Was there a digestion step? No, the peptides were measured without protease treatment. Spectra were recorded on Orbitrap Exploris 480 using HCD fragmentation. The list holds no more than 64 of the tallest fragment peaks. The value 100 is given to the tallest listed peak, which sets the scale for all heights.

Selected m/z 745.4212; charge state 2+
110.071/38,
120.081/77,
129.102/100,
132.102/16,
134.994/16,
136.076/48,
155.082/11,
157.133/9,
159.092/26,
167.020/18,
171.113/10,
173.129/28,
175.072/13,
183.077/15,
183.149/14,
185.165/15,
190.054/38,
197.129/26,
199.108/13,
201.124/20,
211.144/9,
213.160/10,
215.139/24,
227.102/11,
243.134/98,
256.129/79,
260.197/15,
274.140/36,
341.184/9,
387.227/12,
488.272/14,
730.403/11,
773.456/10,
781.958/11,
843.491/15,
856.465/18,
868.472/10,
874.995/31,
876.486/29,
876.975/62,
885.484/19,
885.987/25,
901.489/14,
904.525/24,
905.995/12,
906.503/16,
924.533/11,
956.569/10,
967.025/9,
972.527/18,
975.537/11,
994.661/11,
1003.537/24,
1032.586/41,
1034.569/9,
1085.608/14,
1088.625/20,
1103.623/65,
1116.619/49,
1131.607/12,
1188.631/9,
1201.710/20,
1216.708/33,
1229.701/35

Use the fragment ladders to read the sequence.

The precursor is at m/z 745.4212, its charge is 2+, and its neutral mass is 1488.828 Da.

From the C-terminus, the y series, with water plus one proton (19.018) as its origin:
y1 132.102: +113.084 = L/I
y? 904.525: +772.423 = a gap that this step does not resolve
y? 1032.586: +128.061 = Q
y? 1103.623: +71.037 = A
y? 1216.708: +113.085 = L/I
The whole peptide (MH+) lies 273.13 above the last y ion, matching a gap, perhaps S + W

Starting from a proton (1.007), the b series reads from the N-terminus:
b2 175.072: +174.065 = a gap, perhaps A + C, or S + S
b3 274.140: +99.068 = V
b4 387.227: +113.087 = L/I
b? 856.465: +469.238 = a gap that this step does not resolve
b? 1003.537: +147.072 = F
b? 1116.619: +113.082 = L/I
b? 1229.701: +113.082 = L/I
Whole peptide (MH+, less water) minus the last b ion: 242.12 = a gap, perhaps E + L/I, or K + N

b 856.465 plus y 904.525 differs from the neutral mass plus two protons by 270.15 = a gap, perhaps N + R
b 1229.701 plus y 132.102 differs from the neutral mass plus two protons by 129.04 = E

That gives [174.065 Da]VLAQ[270.15 Da]FLLEL; these steps do not settle the rest. L stands for leucine or isoleucine, which have the same mass.

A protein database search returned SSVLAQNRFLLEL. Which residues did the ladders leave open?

The gap of 174.065 is SS, calculated 174.064.
The gap of 270.15 is NR, calculated 270.144.
Total: 1488.830 Da calculated, 1488.828 Da from the precursor.

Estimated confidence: 0.99
Assigned peaks:
- F immonium, 120.08
- y1, 132.10
- b2, 175.07
- int VL-CO, 185.17
- int VL, 213.16
- y2-H2O, 243.13
- b3-H2O, 256.13
- b3, 274.14
- b4, 387.23
- y6-NH3, 773.46
- b8, 856.47
- y7, 904.53
- a9, 975.54
- b9, 1003.54
- y8, 1032.59
- y9-H2O, 1085.61
- a10, 1088.63
- y9, 1103.62
- b10, 1116.62
- a11, 1201.71
- y10, 1216.71
- b11, 1229.70